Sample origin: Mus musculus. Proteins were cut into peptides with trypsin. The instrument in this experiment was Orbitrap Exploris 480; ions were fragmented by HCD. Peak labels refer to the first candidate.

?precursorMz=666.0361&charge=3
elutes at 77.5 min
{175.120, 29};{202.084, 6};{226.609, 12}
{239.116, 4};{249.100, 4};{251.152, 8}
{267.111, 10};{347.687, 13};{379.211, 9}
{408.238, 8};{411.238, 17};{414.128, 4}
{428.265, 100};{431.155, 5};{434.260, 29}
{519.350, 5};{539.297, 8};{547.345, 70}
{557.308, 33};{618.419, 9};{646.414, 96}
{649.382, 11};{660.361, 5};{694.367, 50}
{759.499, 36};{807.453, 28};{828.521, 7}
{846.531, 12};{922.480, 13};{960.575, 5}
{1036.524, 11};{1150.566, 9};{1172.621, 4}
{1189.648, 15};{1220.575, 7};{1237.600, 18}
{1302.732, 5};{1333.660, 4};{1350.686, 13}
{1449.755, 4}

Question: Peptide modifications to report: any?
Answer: Yes, this peptide has a TMTpro tag on the N-terminus.

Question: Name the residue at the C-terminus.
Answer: The residue is arginine (R).

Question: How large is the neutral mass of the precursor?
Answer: Take the m/z, subtract 1.00728, multiply what remains by 3, and you get 1995.086 Da.

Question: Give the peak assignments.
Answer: 175.12 (y1); 202.08 (int SN); 239.12 (int HE-CO); 249.10 (int HE-H2O); 251.15 (int LH); 267.11 (int HE); 347.69 (y6++); 411.24 (y4-NH3); 428.27 (y4); 431.16 (int SNND); 434.26 (b1); 519.35 (a2); 539.30 (y5-H2O); 547.35 (b2); 557.31 (y5); 618.42 (a3); 646.41 (b3); 660.36 (precursor-NH3+++); 694.37 (y6); 759.50 (b4); 807.45 (y7); 828.52 (b5-H2O); 846.53 (b5); 922.48 (y8); 960.58 (b6); 1036.52 (y9); 1150.57 (y10); 1172.62 (b8-NH3); 1189.65 (b8); 1220.58 (y11-NH3); 1237.60 (y11); 1302.73 (b9); 1333.66 (y12-NH3); 1350.69 (y12); 1449.76 (y13)

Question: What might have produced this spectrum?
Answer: (tmtpro)-ELVLSNNDLHEPGVR - 99%

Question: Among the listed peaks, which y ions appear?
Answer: y1, y4, y5, y6, y7, y8, y9, y10, y11, y12 and y13.

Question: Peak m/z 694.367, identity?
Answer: Assignment for m/z 694.367: y6, i.e. the last 6 residues (HEPGVR), charge 1+.

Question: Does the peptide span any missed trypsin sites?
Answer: Zero missed sites.

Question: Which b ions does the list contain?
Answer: b1, b2, b3, b4, b5, b6, b8 and b9.